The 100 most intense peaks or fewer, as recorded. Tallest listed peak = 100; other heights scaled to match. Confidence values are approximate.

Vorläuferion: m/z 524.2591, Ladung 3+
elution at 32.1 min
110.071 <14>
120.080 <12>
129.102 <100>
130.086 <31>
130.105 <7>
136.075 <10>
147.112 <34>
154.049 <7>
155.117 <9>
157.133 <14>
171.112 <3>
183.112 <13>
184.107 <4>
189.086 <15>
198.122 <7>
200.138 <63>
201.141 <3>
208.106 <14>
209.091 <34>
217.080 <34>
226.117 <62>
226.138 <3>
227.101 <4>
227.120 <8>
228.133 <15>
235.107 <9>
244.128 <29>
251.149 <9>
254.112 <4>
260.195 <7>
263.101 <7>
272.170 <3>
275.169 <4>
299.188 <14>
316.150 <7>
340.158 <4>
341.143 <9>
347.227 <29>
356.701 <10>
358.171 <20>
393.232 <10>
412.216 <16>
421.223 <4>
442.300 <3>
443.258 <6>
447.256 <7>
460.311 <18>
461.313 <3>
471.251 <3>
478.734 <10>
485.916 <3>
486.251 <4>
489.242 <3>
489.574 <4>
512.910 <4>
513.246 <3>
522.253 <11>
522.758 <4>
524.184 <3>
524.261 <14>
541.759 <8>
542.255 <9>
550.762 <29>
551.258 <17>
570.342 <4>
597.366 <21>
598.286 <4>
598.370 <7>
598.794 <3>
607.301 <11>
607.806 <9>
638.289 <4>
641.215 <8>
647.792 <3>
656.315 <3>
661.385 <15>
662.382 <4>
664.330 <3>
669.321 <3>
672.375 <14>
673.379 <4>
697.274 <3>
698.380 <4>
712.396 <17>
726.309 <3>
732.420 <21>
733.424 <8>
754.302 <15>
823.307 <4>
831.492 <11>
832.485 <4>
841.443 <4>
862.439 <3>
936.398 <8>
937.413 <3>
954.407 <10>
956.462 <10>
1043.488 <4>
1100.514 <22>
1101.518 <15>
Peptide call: DKNIGSDEDHLSLK
Est. probability: 0.99
Competing matches: n/a
Chemical formula: C65H107N19O26; Theoretical neutral mass: 1569.7635 Da; Mass error: -5.1 ppm; Backbone bonds with an ion: 13 of 13; Taxon: Homo sapiens; Neutral mass: 1569.755 Da; Order not shown by the fragments: none
Peak assignments:
147.112	y1
260.195	y2
347.227	y3
460.311	y4
597.366	y5
299.188	y5++
712.396	y6
356.701	y6++
841.443	y7
421.223	y7++
956.462	y8
478.734	y8++
1043.488	y9
522.253	y9++
1100.514	y10
550.762	y10++
607.301	y11++
664.330	y12++
485.916	y13+++
244.128	b2
358.171	b3
471.251	b4
129.102	y1-H2O
130.086	y1-NH3
442.300	y4-H2O
412.216	y7-H2O++
541.759	y10-H2O++
226.117	b2-H2O
227.101	b2-NH3
340.158	b3-H2O
341.143	b3-NH3
598.286	b6-NH3
443.258	a4
524.261	parent+++
171.112	IG internal
200.138	NI-CO internal
228.133	NI internal
251.149	HL internal
110.071	immonium H
130.105	y1-H2O 13C
201.141	NI-CO internal 13C
227.120	b2-H2O 13C
461.313	y4 13C
486.251	y13+++ 13C
522.758	y9++ 13C
542.255	y10-H2O++ 13C
598.370	y5 13C
607.806	y11++ 13C
1101.518	y10 13C

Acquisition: The sample was prepared from Homo sapiens. MS2 fragmentation method: HCD.